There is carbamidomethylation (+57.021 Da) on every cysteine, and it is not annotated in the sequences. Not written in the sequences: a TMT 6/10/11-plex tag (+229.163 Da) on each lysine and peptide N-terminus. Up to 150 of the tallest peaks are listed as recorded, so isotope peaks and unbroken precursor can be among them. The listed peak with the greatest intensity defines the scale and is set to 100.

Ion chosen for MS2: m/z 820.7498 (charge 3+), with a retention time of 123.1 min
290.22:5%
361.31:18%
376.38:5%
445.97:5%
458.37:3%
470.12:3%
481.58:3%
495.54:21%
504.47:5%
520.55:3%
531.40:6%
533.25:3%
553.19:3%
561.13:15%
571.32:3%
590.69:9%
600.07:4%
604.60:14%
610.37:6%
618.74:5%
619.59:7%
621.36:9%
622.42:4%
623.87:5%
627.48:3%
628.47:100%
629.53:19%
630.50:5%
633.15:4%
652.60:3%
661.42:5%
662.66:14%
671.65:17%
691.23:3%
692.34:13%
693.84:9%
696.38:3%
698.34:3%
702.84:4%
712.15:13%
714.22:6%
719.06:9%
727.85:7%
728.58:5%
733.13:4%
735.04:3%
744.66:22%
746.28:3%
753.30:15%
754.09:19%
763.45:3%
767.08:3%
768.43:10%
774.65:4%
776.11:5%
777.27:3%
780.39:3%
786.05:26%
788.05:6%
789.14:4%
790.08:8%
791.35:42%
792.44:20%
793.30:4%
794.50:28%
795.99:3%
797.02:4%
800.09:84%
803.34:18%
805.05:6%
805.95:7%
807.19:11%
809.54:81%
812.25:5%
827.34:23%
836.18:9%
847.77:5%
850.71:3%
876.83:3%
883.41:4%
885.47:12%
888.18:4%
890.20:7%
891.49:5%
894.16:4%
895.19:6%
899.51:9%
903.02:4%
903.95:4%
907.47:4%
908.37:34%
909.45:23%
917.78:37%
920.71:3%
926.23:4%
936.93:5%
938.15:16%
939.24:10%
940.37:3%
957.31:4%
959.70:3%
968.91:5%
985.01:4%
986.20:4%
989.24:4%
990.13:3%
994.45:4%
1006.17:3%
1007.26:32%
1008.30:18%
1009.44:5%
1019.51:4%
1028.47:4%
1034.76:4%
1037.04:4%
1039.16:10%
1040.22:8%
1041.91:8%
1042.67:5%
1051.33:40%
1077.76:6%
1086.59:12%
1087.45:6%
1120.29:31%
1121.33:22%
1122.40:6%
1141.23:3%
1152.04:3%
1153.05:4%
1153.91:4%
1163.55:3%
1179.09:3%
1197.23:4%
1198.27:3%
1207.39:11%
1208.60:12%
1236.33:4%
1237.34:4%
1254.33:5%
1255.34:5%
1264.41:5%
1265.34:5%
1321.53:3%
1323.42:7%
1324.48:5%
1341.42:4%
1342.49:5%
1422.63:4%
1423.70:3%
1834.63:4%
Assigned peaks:
290.22: y2+ +DR
361.31: y3+ +A
531.40: y5+ +GI
628.47: y6+ +P
791.35: y7+ +Y
671.65: y13++
458.37: b2+ +DL
621.36: b3+ +Y
692.34: b4+ +A
907.47: b6+ +NT
610.37: y6-H2O+
719.06: y14-H2O++
768.43: y15-H2O++
908.37: b15-H2O++
622.42: b3+ isotope
629.53: y6+ isotope
792.44: y7+ isotope
Sequence: DLYANTVLSGGTTM(ox)YPGIADR - 35%; something else - 65%
Measured neutral mass: 2459.228 Da

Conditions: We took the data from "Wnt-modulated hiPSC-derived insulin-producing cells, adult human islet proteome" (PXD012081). The sample was obtained from Homo sapiens. Experimental condition: run type: fraction series; material: hiPSC-derived pancreatic endocrine cells and adult pancreatic islets (mixed in TMT pool); extract: basic pH reversed-phase peptide fraction. Digestion: trypsin. The measurements used Orbitrap Fusion as the mass spectrometer and CID for fragmentation. Fragment masses are of low resolution, good to about 0.5 m/z.